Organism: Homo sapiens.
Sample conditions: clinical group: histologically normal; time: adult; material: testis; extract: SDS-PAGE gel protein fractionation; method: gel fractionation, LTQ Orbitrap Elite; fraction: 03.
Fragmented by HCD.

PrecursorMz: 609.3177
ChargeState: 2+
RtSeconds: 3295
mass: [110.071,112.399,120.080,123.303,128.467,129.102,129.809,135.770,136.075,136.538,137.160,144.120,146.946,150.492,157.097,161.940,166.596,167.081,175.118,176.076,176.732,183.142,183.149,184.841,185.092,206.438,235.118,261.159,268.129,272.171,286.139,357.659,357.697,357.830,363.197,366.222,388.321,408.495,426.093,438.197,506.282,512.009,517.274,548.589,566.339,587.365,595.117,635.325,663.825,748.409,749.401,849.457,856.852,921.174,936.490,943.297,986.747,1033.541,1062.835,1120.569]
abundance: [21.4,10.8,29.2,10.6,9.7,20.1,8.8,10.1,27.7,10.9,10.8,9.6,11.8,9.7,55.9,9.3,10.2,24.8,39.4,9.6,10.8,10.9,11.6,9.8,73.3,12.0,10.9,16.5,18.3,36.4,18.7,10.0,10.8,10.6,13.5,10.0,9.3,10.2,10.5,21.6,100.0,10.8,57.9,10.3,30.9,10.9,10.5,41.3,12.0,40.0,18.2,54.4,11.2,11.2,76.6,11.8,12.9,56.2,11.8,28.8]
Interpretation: PSPSTLEPHPR
P(correct): 0.99
Other candidates: nothing close
Mass error: +0.7 ppm
Matched intensity: 58%
Neutral mass: 1216.621 Da
Order taken from the database: P8-H9
Marked peaks: 110.071 imm(H); 157.097 a2; 167.081 b2-H2O; 175.118 y1; 185.092 b2; 235.118 int. PH; 268.129 int. PST-H2O; 272.171 y2; 286.139 int. PST; 506.282 y4; 517.274 y9 2+; 635.325 y5; 748.409 y6; 849.457 y7; 936.490 y8; 1033.541 y9; 1120.569 y10